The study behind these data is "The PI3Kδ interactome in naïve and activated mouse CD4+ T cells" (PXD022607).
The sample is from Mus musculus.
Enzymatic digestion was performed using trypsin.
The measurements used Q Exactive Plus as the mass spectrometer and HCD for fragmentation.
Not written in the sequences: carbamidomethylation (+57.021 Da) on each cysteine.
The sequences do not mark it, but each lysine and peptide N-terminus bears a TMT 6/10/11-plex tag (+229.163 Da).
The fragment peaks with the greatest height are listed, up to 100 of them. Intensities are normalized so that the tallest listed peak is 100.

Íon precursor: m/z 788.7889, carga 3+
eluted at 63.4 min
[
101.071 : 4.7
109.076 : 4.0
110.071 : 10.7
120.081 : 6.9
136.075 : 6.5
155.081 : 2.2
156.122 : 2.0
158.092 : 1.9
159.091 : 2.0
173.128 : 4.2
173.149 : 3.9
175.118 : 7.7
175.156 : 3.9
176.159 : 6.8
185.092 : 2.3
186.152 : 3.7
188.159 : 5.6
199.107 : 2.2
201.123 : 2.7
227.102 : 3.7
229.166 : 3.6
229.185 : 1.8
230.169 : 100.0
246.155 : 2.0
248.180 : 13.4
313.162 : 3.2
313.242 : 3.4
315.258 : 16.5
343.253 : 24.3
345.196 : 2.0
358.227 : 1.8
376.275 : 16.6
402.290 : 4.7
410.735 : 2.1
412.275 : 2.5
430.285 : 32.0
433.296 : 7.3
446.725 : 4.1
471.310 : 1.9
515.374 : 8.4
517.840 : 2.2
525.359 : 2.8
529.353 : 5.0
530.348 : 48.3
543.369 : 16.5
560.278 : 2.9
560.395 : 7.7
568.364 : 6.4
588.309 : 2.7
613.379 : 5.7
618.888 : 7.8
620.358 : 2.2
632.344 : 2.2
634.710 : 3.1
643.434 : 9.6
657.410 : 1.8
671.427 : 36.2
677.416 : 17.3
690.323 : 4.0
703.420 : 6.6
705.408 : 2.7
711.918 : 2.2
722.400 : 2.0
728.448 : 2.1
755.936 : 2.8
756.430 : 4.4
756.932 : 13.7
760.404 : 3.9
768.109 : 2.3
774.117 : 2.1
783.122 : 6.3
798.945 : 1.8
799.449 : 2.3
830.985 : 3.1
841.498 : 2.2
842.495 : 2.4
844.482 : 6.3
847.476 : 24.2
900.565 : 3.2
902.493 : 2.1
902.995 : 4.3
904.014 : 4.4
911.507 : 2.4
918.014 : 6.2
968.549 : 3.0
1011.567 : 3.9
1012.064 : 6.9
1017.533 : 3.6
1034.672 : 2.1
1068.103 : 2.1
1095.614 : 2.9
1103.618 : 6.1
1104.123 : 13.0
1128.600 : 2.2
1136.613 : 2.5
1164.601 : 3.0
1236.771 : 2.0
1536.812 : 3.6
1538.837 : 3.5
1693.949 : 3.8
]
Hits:
#1 LSLQPSSGETTKFPGK (0.90)
PTMs: only the fixed ones
Theoretical neutral mass: 2363.3669 Da
Error: -9.3 ppm
Explained intensity: 66%
Cleavages seen: 13 of 15
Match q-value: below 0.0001
Organism: Mus musculus
Observed mass: 2363.345 Da
Order not shown by the fragments: G8-E9
Fragment assignments:
* 376.275 = y1
* 433.296 = y2
* 530.348 = y3
* 677.416 = y4
* 1034.672 = y5
* 517.840 = y5++
* 568.364 = y6++
* 1236.771 = y7
* 618.888 = y7++
* 711.918 = y9++
* 798.945 = y11++
* 1693.949 = y12
* 847.476 = y12++
* 911.507 = y13++
* 1011.567 = y15++
* 343.253 = b1
* 430.285 = b2
* 543.369 = b3
* 671.427 = b4
* 1128.600 = b9
* 844.482 = b12++
* 918.014 = b13++
* 902.493 = y13-H2O++
* 902.995 = y13-NH3++
* 412.275 = b2-H2O
* 525.359 = b3-H2O
* 315.258 = a1
* 402.290 = a2
* 515.374 = a3
* 643.434 = a4
* 783.122 = precursor-NH3+++
* 155.081 = int(PG)
* 173.128 = int(SL-CO)
* 185.092 = int(PS)
* 201.123 = int(SL)
* 101.071 = immonium Q
* 120.081 = immonium F
* 230.169 = whole tag
* 799.449 = y11++ isotope
* 1012.064 = y15++ isotope